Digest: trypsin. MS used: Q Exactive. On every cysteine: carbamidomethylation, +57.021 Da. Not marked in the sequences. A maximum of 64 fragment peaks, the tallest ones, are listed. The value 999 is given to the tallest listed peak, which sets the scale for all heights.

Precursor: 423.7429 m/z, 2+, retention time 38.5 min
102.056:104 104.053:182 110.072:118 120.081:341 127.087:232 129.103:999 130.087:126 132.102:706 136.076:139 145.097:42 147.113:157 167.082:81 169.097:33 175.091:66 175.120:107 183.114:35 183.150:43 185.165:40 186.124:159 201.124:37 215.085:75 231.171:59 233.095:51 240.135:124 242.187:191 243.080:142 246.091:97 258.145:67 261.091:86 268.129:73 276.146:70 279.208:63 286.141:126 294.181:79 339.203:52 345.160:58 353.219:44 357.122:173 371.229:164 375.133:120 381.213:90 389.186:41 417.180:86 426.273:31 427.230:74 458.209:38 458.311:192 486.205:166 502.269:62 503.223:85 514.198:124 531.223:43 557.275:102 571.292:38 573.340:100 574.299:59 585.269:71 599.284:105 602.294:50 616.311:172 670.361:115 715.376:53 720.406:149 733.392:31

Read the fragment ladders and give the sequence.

The uncharged mass of the precursor at m/z 423.7429 (2+) is 845.471 Da.

y series, read from the C-terminus, starting from water plus a proton (19.018):
y1 132.102: +113.084 = L/I
y2 231.171: +99.069 = V
y 733.392: +502.221 = a stretch that the mass alone does not identify
Spacing between the final y ion and MH+: 113.09 = L/I

With a proton (1.007) as the starting point, the b ladder from the N-terminus reads:
b2 242.187: +241.180 = possibly K + L/I
b3 371.229: +129.042 = E
b4 502.269: +131.040 = M
b5 616.311: +114.042 = N
b6 715.376: +99.065 = V
Remainder from the last b ion to MH+ minus water: 113.09 = L/I

From b 242.187, y 733.392 and the neutral mass: 128.09 = K

LKEMNVI is the matched peptide, and its calculated mass is 845.468 Da. The ladders do not distinguish L from I.

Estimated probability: 0.99
Fragment matches: {"132.10": "y1", "231.17": "y2", "733.39": "y6", "242.19": "b2", "371.23": "b3", "502.27": "b4", "616.31": "b5", "715.38": "b6", "353.22": "b3-H2O", "599.28": "b5-NH3", "345.16": "internal MNV", "357.12": "internal EMN-H2O", "375.13": "internal EMN", "389.19": "internal KEM", "102.06": "imm E", "104.05": "imm M"}